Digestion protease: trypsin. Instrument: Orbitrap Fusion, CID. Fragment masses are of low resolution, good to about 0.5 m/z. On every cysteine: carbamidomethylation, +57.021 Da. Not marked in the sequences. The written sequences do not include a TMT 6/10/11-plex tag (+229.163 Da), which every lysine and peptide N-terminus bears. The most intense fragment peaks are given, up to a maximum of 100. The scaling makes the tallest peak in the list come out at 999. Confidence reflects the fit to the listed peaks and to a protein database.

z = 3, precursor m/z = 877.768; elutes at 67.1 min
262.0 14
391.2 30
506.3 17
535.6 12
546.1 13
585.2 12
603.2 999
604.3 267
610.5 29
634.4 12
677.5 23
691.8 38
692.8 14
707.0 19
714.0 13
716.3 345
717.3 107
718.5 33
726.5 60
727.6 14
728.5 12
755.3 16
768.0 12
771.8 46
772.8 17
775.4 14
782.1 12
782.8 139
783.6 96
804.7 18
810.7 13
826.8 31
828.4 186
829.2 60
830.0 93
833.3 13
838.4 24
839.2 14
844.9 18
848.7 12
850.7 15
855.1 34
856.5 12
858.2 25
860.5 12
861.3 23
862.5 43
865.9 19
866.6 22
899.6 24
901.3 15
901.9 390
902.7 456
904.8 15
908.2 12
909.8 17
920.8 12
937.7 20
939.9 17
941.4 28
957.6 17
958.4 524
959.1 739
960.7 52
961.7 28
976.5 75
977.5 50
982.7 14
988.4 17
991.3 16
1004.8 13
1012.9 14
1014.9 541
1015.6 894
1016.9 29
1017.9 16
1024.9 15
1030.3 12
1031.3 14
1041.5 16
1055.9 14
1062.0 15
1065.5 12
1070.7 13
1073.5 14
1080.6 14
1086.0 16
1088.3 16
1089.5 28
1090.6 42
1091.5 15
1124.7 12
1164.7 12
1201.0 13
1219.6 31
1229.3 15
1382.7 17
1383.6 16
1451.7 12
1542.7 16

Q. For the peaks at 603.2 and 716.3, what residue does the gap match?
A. The interval measures 113.1 and matches leucine or isoleucine (L/I), residue mass 113.1.

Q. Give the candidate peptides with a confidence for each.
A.
* LATMEDTVEYCLFLIPDESR, probability 99%

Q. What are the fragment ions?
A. 391.2 -> y3, 603.2 -> y5, 604.3 -> y5 13C, 691.8 -> b10(2+), 716.3 -> y6, 717.3 -> y6 13C, 828.4 -> b12(2+), 901.9 -> b13(2+), 958.4 -> b14(2+), 976.5 -> y8, 977.5 -> y8 13C, 1014.9 -> b15(2+), 1089.5 -> y9, 1090.6 -> b8, 1091.5 -> b8 13C, 1219.6 -> b9

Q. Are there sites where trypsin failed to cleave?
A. None present.